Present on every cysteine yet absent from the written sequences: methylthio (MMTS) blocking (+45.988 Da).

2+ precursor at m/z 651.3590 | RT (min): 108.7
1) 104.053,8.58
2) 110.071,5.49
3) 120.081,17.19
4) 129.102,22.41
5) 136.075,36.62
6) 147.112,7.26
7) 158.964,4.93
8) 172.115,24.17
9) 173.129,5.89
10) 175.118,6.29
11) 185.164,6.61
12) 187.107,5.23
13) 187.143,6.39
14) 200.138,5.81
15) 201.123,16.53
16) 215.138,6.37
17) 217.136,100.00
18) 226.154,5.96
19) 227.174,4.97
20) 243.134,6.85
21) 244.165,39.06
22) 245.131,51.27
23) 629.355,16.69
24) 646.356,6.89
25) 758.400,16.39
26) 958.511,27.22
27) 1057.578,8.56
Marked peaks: 217.14 a(2) | 245.13 b(2) | 244.17 y(2) | 958.51 y(9) | 129.10 y(1)-H2O | 629.36 y(6) | 201.12 internal SL | 758.40 y(7) | 104.05 M immonium | 1057.58 y(10) | 147.11 y(1) | 243.13 internal LE | 215.14 internal LE-CO | 226.15 y(2)-H2O | 173.13 internal SL-CO | 187.11 internal VS
Top hit: MIVSLESANIPK, confident
Modified residues: none; Formula: C57H100N14O18S; Theoretical neutral mass: 1300.7061 Da; Mass error: -2.0 ppm; Matched intensity: 73%; Cleavages seen: 6 of 11; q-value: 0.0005; Protein: Antagonist of mitotic exit network protein 1 (AMN1, P38285); Species: Saccharomyces cerevisiae; Observed mass: 1300.703 Da

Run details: The sample analysed here came from Saccharomyces cerevisiae. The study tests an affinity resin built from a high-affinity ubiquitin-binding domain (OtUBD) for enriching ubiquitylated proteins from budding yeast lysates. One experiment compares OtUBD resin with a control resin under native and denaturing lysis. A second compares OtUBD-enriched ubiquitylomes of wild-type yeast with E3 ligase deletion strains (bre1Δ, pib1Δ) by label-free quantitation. Experimental condition: material: whole cell lysate, affinity pulldown eluate; medium: YPD; time: mid-exponential phase. Peptides were generated by digestion with trypsin. MS/MS acquired on Q Exactive.